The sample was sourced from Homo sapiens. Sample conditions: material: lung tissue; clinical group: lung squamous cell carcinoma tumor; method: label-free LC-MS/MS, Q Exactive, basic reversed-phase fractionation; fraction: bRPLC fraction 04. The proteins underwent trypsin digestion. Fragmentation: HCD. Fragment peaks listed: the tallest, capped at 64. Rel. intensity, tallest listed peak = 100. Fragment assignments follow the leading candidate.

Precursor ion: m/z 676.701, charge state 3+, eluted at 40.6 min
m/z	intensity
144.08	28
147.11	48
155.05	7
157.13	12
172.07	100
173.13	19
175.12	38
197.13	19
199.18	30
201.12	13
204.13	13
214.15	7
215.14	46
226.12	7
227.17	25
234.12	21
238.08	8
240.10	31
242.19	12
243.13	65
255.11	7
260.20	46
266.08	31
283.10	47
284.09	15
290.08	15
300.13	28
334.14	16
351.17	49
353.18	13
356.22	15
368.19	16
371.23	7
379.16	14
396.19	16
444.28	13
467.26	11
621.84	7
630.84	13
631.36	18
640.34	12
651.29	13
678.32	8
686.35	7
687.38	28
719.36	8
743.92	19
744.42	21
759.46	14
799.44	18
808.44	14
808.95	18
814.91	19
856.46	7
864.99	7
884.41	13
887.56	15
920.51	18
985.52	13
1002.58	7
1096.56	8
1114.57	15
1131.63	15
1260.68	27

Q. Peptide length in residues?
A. 16 residues in total.

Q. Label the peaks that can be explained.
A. 147.11 (y1), 260.20 (y2), 759.46 (y6), 887.56 (y7), 444.28 (y7 2+), 1002.58 (y8), 1131.63 (y9), 1260.68 (y10), 630.84 (y10 2+), 687.38 (y11 2+), 743.92 (y12 2+), 808.44 (y13 2+), 864.99 (y14 2+), 172.07 (b1), 300.13 (b2), 242.19 (y2-H2O), 371.23 (y3-H2O), 621.84 (y10-H2O 2+), 799.44 (y13-H2O 2+), 920.51 (y15-NH3 2+), 283.10 (b2-NH3), 396.19 (b3-NH3), 144.08 (a1), 199.18 (int. LL-CO), 215.14 (int. LE-CO), 227.17 (int. LL), 243.13 (int. LE), 356.22 (int. LEL), 744.42 (y12 2+ iso1), 808.95 (y13 2+ iso1)

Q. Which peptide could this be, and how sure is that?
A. (+43.01)-QQLELLEEDKKELELK [99%]

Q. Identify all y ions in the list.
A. y1, y2, y6, y7, y8, y9, y10, y11, y12, y13 and y14.

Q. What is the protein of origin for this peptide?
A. Shootin-1 (SHTN1, A0MZ66), residues 308 to 323.

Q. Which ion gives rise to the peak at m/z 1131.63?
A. At m/z 1131.63 the ion is y9, which denotes the last 9 residues (EDKKELELK), charge 1+.